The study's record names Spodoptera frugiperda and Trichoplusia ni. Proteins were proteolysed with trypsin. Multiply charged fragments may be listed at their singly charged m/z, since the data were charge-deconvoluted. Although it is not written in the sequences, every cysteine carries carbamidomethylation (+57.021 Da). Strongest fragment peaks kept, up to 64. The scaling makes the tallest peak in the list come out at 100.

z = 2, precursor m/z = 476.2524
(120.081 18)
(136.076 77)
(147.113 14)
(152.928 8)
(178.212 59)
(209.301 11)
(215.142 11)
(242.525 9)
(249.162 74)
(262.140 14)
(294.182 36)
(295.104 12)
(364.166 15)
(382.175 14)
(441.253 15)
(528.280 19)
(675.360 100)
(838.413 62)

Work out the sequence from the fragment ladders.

Precursor record: m/z 476.2524 | charge 2+ | neutral mass 950.490 Da.

y series | from C-terminus | start H2O + H+ (19.018):
y1 147.113: +128.095 = K
y2 294.182: +147.069 = F
y3 441.253: +147.071 = F
y4 528.280: +87.027 = S
y5 675.360: +147.080 = F
y6 838.413: +163.053 = Y
Remaining mass between the last y ion and MH+: 113.08 = L/I

Sequence matched: IYFSFFK (theoretical mass 950.490 Da). These steps cannot tell L from I.

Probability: 0.98
Peaks accounted for:
120.081 → imm F
136.076 → imm Y
147.113 → y1
249.162 → a2
294.182 → y2
364.166 → int(FSF-H2O)
382.175 → int(FSF)
441.253 → y3
528.280 → y4
675.360 → y5
838.413 → y6